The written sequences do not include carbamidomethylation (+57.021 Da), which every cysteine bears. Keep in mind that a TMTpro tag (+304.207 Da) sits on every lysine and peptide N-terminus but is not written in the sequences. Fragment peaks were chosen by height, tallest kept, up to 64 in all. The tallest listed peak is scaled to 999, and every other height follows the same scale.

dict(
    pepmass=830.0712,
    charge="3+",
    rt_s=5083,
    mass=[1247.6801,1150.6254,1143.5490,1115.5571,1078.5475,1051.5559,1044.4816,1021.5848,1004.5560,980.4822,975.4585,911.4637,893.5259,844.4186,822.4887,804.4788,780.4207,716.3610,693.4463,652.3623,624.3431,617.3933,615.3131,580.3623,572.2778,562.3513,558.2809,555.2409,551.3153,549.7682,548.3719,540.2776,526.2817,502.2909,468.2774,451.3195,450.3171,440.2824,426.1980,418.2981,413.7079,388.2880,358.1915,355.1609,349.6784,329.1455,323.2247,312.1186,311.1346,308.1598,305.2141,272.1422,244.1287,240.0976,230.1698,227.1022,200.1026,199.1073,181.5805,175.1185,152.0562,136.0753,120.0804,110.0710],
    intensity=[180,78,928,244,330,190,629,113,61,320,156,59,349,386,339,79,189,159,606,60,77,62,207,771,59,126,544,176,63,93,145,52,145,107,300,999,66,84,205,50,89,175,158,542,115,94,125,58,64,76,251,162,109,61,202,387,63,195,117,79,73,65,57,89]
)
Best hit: YM(ox)TQMS(ph)VPEQAELEK (confidence 99%)
Formula: C92[13C]14H173N20[15N]4O37PS2; Calculated monoisotopic mass: 2487.1924 Da; Error: -0.2 ppm; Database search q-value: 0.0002; Species: Mus musculus; Neutral mass: 2487.192 Da; Order not fixed by the main ion series: S6-V7
Fragment annotation: Y immonium = 136.0753 | int(PE-CO) = 199.1073 | int(QA) = 200.1026 | int(PE) = 227.1022 | cleaved tag = 305.2141 | int(EQA-H2O) = 311.1346 | int(EQA) = 329.1455 | int(PEQ) = 355.1609 | int(PEQA) = 426.1980 | a1+ = 440.2824 | y1+ = 451.3195 | b1+ = 468.2774 | y6-H2O++ = 502.2909 | b2-CH4SO+ = 551.3153 | int(PEQAE) = 555.2409 | y2-H2O+ = 562.3513 | y2+ = 580.3623 | b2+ = 615.3131 | y8++ = 624.3431 | b3-CH4SO+ = 652.3623 | y3+ = 693.4463 | b3+ = 716.3610 | b4-CH4SO+ = 780.4207 | y4-H2O+ = 804.4788 | y4+ = 822.4887 | b4+ = 844.4186 | y5+ = 893.5259 | b5-CH4SO+ = 911.4637 | b5+ = 975.4585 | y6-NH3+ = 1004.5560 | y6+ = 1021.5848 | b6-H3PO4+ = 1044.4816 | b7-H3PO4+ = 1143.5490 | y7+ = 1150.6254 | y8+ = 1247.6801

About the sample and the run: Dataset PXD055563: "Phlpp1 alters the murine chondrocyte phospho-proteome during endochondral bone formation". Biological source: Mus musculus. Experimental condition: material: chondrocytes; extract: phosphopeptide enriched (Fe-NTA); fraction: 04. The peptides come from proteins digested with trypsin. The instrument was Orbitrap Fusion Lumos.